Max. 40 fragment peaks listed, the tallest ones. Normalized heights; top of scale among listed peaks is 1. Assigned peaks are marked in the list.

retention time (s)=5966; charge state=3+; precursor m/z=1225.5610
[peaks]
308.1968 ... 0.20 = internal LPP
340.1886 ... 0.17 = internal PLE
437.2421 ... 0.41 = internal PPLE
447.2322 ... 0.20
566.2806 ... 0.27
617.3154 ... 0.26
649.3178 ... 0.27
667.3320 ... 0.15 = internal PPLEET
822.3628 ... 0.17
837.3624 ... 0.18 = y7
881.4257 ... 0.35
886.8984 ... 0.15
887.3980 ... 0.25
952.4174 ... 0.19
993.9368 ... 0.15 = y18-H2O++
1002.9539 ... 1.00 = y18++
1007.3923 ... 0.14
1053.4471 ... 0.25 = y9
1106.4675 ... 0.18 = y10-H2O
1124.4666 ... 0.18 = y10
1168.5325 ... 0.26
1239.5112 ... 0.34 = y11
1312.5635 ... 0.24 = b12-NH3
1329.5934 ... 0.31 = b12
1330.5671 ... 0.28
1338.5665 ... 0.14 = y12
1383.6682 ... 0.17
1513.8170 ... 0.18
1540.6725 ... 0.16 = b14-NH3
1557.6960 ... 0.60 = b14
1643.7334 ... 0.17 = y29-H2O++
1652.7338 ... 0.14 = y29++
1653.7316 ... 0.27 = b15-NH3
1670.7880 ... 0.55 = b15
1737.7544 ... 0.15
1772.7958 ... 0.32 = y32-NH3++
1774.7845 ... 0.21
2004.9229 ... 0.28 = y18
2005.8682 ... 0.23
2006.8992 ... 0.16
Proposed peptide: LGLSIDEEENNDIDLPPLEETVDATDSKMEEVD (0.90)
Mods: none
Elemental formula: C153H244N36O66S
Monoisotopic mass: 3673.6564 Da
Matched intensity: 62%
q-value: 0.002
Source protein: Heat shock protein 90 (PF3D7_0708400, Q8IC05)
Protein positions: 713-745
Organism: Plasmodium falciparum
Order not shown by the fragments: L1-S4, I5-D12, I13-D14, P16-T21, T25-D26, S27-D33

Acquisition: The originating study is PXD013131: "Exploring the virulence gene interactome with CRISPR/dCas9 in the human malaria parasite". In terms of species, the sample is from Plasmodium falciparum 3D7. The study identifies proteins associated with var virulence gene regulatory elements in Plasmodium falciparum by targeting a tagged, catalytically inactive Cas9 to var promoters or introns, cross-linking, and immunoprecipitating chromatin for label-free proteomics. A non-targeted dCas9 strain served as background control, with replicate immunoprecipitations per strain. Conditions of this sample: strain: 3D7. Proteolysis: trypsin. Spectra were acquired by HCD fragmentation; the instrument was Q Exactive HF-X.